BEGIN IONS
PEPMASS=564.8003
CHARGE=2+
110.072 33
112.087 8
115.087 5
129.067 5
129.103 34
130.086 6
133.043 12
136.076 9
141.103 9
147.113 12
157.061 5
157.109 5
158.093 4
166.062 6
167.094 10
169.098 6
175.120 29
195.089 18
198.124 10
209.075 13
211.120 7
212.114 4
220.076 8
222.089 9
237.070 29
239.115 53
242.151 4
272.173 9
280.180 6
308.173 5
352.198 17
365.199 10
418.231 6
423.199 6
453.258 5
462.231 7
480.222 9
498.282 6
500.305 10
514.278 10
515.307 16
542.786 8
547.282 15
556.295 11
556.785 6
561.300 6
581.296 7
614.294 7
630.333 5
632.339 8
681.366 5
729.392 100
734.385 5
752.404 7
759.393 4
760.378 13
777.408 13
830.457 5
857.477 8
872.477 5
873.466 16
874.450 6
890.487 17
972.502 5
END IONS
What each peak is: {"110.072": "immonium H", "112.087": "immonium R-NH3", "157.109": "y1-H2O", "158.093": "y1-NH3", "175.120": "y1", "211.120": "a2", "239.115": "b2", "272.173": "y2", "352.198": "b3", "498.282": "y4-NH3", "514.278": "y8++", "515.307": "y4", "614.294": "b5", "630.333": "y5", "759.393": "y6-H2O", "760.378": "y6-NH3", "777.408": "y6", "872.477": "y7-H2O", "873.466": "y7-NH3", "890.487": "y7"}
Possible peptides:
- THLFDSRPR (secure, 99%)
Mods: none
Formula: C49H77N17O14
Monoisotopic mass: 1127.5836 Da
Mass error: +2.2 ppm
Matched intensity: 37%
Species: Homo sapiens
Order taken from the database: S6-R7

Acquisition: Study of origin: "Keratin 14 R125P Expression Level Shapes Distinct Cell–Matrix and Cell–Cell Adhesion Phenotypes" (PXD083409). Organism of origin: Homo sapiens. Recorded for this sample: material: integrin adhesion complexes from keratinocytes; time: 72 h culture; extract: DTBP-crosslinked integrin adhesion complex isolation, in-gel trypsin digestion. Proteins were subjected to digestion with trypsin. Run on Q Exactive HF.